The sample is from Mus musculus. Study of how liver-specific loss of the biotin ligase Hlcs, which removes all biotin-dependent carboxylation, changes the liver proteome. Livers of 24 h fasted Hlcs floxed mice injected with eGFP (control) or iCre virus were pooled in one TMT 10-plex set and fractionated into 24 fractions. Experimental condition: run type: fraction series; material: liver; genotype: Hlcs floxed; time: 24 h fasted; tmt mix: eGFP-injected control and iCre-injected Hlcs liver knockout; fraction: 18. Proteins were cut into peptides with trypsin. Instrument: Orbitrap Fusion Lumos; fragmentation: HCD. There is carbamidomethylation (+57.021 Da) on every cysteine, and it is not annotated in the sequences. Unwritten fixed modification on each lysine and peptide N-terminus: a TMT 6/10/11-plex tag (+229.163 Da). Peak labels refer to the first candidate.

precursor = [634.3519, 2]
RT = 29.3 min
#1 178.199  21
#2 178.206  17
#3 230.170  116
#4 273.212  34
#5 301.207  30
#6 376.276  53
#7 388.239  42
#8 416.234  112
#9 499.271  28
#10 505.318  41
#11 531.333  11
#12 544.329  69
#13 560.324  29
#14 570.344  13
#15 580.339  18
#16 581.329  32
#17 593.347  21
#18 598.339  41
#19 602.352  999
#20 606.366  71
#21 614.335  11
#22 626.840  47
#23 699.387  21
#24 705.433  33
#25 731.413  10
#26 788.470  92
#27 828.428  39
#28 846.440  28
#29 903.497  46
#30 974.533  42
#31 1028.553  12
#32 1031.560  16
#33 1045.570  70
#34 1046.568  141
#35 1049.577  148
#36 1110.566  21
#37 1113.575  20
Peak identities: prec-CH4SO(2+) = 602.352, intact tag = 230.170, b2 = 416.234, y5-CH4SO = 788.470, y3 = 606.366, y1 = 376.276, y6-CH4SO = 903.497, a2 = 388.239, y2 = 505.318, b4-CH4SO = 598.339, b6-CH4SO = 828.428, a1 = 273.212, y4 = 705.433, b1 = 301.207, b3-CH4SO = 499.271, b5-CH4SO = 699.387
Best match: ADM(+15.99)VTEK
Conf.: very high
Molecular formula: C48[13C]8H96N10[15N]2O18S
Calculated monoisotopic mass: 1266.6895 Da
Precursor error: -0.2 ppm
Matched intensity: 69%
Cleavages seen: 6 of 6
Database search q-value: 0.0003
Protein: Signal transducer and transcription activator 6 (Stat6, P52633)
Protein positions: 313-319
Neutral mass: 1266.689 Da